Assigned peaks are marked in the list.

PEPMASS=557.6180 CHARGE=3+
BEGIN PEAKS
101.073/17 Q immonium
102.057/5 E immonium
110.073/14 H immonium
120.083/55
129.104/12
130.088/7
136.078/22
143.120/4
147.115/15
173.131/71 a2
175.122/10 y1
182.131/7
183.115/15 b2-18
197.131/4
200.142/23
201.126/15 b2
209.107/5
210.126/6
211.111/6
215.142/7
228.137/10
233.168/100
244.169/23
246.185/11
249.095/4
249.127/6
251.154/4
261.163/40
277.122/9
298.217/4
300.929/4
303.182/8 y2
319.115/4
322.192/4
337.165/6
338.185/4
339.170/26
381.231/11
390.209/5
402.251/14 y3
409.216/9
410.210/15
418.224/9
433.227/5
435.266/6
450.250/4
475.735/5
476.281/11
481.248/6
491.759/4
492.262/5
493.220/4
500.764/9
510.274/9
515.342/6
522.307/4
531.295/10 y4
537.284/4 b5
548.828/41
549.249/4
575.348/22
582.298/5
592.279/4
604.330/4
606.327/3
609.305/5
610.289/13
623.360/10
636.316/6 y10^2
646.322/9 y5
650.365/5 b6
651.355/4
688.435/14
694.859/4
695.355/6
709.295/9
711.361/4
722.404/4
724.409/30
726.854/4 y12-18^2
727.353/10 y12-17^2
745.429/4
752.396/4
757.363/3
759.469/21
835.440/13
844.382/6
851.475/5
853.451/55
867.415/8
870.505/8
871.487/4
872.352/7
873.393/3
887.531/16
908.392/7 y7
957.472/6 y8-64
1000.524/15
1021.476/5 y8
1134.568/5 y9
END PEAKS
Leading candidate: SLQAHLIDM(ox)DEVQR (0.99)
Mods: oxidation on M9
Calculated mass: 1669.8094 Da
Matched intensity: 21%
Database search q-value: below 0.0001
Stretches of unproven order: S1-L2, Q3-A4, D8-M9
Further peaks fit a co-eluting peptide: QVQAIVTEVK, charge 2, m/z 557.84; its peaks: y1 (147.115), b2 (228.137), y2 (246.185), y4 (476.281), y5 (575.348), y6 (688.435), y7 (759.469), y8 (887.531)

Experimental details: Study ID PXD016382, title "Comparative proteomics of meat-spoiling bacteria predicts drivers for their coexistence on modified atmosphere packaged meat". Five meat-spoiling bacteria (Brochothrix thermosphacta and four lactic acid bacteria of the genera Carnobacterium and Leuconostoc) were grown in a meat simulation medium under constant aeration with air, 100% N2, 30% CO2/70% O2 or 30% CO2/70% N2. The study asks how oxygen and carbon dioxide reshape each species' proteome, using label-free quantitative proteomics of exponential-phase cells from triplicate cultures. Sample conditions: material: bacterial cells; medium: meat simulation medium; time: exponential growth phase. Proteolysis: trypsin. Instrument: Q Exactive HF-X; fragmentation: HCD.